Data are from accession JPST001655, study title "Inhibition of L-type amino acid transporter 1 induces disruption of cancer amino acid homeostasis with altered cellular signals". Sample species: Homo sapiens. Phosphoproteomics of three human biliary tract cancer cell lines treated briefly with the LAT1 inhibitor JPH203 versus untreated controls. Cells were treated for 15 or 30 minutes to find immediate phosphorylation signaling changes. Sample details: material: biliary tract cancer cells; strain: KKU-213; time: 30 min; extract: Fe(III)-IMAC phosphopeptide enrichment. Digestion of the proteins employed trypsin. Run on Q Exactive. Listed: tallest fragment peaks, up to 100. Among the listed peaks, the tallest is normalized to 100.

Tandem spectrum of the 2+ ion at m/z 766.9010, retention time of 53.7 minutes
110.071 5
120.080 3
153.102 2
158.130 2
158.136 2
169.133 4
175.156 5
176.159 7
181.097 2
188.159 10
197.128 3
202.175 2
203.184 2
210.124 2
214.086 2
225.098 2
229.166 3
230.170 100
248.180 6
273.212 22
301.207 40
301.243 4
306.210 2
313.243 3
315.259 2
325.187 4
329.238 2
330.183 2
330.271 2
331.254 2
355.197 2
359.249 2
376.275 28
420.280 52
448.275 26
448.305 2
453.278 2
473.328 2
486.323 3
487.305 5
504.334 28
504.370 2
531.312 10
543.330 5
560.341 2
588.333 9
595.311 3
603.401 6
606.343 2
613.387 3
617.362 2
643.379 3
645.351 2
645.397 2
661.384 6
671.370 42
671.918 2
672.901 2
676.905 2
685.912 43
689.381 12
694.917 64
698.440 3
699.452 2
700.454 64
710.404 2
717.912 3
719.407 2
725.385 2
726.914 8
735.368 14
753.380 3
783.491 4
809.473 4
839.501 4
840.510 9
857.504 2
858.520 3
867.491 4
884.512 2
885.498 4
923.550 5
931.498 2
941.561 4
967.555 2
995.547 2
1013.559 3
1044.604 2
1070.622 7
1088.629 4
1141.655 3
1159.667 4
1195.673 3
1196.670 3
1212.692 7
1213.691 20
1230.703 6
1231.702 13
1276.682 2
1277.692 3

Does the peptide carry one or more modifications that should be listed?
Yes, report a TMT 6/10/11-plex tag on the N-terminus, oxidation on M3, phosphorylation on T5 and a TMT 6/10/11-plex tag on K9.

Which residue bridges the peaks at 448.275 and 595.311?
The observed gap, 147.036, agrees with the residue mass of methionine (M) with oxidation, 147.035.

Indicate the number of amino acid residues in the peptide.
The peptide is 9 residues long.

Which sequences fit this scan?
[TMT6plex]-AFM[Oxidation]GT[Phospho]PVQK[TMT6plex]
Confidence: high

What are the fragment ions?
376.275 y1; 504.334 y2; 603.401 y3; 700.454 y4; 301.207 b1; 448.275 b2; 595.311 b3; 359.249 y1-NH3; 486.323 y2-H2O; 487.305 y2-NH3; 783.491 y5-H3PO4; 840.510 y6-H3PO4; 531.312 b3-CH4SO; 588.333 b4-CH4SO; 735.368 b5-H3PO4; 931.498 b7-H3PO4; 273.212 a1; 420.280 a2; 717.912 p-H3PO4++; 325.187 internal-PVQ; 120.080 imm(F); 230.170 whole tag

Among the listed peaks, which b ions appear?
b1, b2 and b3.

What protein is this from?
Proliferation marker protein Ki-67 (MKI67, P46013), residues 1189 to 1197.

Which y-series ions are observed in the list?
y1, y2, y3 and y4.